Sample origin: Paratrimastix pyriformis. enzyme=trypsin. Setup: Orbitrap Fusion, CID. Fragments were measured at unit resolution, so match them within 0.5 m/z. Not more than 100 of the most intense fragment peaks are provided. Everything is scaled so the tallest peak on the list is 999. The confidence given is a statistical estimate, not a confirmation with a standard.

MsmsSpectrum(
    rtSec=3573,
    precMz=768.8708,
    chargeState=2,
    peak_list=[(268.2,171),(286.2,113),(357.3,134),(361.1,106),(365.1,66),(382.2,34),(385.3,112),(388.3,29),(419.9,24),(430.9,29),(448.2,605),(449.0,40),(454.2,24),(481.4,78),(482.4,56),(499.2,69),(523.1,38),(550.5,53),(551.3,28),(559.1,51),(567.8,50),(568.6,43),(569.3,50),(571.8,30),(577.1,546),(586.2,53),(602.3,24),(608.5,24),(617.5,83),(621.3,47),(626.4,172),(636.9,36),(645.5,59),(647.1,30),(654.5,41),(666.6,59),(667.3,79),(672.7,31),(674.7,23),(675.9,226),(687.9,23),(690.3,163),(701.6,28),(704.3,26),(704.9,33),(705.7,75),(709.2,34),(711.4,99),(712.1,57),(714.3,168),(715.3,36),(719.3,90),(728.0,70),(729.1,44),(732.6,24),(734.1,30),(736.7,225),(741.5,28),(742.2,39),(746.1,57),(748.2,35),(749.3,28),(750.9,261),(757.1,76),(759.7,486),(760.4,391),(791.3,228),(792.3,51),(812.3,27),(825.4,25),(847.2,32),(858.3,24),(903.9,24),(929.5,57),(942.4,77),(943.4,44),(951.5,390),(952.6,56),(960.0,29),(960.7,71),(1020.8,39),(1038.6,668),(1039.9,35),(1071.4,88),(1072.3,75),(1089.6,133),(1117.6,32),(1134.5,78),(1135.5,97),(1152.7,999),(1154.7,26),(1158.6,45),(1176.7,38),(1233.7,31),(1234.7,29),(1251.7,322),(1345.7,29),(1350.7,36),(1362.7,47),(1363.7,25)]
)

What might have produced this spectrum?
1) VSVVNSC[Carbamidomethyl]TLESGER (0.99)

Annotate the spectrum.
b3-18 (268.2), b3 (286.2), a4 (357.3), y3 (361.1), b4 (385.3), y4 (448.2), b5-18 (481.4), b5 (499.2), b6-17 (569.3), y5 or y10^2 (577.1), y11-18^2 (617.5), y11^2 (626.4), y12^2 (675.9), y6 (690.3), y13^2 (719.3), precursor-18^2 (759.7), y7 (791.3), y7 isotope (792.3), b9-18 (942.4), y8 (951.5), y8 isotope (952.6), y9 (1038.6), b10-18 (1071.4), b10-18 isotope (1072.3), b10 (1089.6), y10-18 (1134.5), y10-17 (1135.5), y10 (1152.7), b11-18 (1158.6), b11 (1176.7), y11 (1251.7), b13-17 (1345.7), y12 (1350.7), b13 (1362.7), b13 isotope (1363.7)